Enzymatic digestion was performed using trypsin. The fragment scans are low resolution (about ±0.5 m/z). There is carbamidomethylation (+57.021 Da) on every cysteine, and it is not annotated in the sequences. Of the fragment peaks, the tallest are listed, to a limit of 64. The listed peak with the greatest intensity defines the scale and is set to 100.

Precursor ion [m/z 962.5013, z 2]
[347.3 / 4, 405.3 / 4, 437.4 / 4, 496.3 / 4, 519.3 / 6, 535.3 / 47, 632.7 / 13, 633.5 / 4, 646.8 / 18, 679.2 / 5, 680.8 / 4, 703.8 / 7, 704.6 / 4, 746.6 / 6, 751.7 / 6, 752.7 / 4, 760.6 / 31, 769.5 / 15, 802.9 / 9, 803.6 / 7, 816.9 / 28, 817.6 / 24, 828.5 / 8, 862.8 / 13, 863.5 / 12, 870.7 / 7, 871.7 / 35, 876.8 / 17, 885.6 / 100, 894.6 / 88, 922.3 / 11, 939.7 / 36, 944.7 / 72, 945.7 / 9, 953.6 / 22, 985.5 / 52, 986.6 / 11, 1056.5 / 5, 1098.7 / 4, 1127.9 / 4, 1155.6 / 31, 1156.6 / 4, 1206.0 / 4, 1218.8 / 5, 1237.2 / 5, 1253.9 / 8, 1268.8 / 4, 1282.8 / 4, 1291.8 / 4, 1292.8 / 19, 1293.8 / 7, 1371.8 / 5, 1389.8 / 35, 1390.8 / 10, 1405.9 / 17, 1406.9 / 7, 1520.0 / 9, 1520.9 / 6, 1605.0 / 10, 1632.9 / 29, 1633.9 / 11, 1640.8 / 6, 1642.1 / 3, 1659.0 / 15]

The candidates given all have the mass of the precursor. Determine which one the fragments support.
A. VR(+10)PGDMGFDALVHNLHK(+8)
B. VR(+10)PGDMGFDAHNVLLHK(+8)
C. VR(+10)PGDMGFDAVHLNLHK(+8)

Answer: C, VR(+10)PGDMGFDAVHLNLHK(+8). Match counts for b and y ions: 18 for A, 16 for B and 22 for C.

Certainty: 99%
Ions assigned: 405.3 is y3; 519.3 is y4; 535.3 is b5; 632.7 is y5; 646.8 is b12^2; 760.6 is b14^2; 769.5 is y6; 816.9 is b15^2; 870.7 is b8; 885.6 is b16^2; 939.7 is y8; 953.6 is prec-H2O^2; 985.5 is b9; 986.6 is b9 13C; 1056.5 is b10; 1155.6 is b11; 1156.6 is b11 13C; 1292.8 is b12; 1293.8 is b12 13C; 1371.8 is y12-H2O; 1389.8 is y12; 1390.8 is y12 13C; 1405.9 is b13; 1406.9 is b13 13C; 1520.0 is b14; 1520.9 is b14 13C; 1605.0 is a15; 1632.9 is b15; 1633.9 is b15 13C; 1640.8 is y15-H2O; 1659.0 is y15